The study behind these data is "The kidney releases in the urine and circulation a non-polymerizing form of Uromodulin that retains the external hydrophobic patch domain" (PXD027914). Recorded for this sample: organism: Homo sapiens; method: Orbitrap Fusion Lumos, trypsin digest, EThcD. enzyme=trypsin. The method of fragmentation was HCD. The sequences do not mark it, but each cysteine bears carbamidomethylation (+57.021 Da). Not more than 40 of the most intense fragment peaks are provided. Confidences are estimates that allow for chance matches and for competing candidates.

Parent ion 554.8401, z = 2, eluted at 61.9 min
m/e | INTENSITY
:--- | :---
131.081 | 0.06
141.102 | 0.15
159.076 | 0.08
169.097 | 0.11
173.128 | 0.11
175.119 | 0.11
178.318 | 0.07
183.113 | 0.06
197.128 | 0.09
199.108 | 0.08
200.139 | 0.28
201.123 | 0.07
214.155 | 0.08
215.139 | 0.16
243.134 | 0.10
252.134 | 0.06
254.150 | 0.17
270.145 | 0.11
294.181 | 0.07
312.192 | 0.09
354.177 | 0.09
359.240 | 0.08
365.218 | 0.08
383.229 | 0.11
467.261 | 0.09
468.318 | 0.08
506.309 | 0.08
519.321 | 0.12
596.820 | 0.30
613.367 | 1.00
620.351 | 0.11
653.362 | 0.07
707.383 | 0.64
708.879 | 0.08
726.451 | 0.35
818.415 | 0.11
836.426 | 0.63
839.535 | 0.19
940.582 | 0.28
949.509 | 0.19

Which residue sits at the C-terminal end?
K, that is, lysine.

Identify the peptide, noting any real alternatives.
{"APTLLPGQALK": 0.99}

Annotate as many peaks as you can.
141.102 [a2], 169.097 [b2], 252.134 [b3-H2O], 270.145 [b3], 294.181 [internal PTL-H2O], 312.192 [internal PTL], 354.177 [internal PGQA], 365.218 [b4-H2O], 383.229 [b4], 467.261 [internal PGQAL], 519.321 [y10^2], 613.367 [y6], 726.451 [y7], 839.535 [y8], 940.582 [y9]
Apparently also in the isolation window: ASLESNFALR, charge 2, m/z 554.29; its peaks: 159.076 [b2], 175.119 [y1], 359.240 [y3], 506.309 [y4], 620.351 [y5], 707.383 [y6], 836.426 [y7], 949.509 [y8]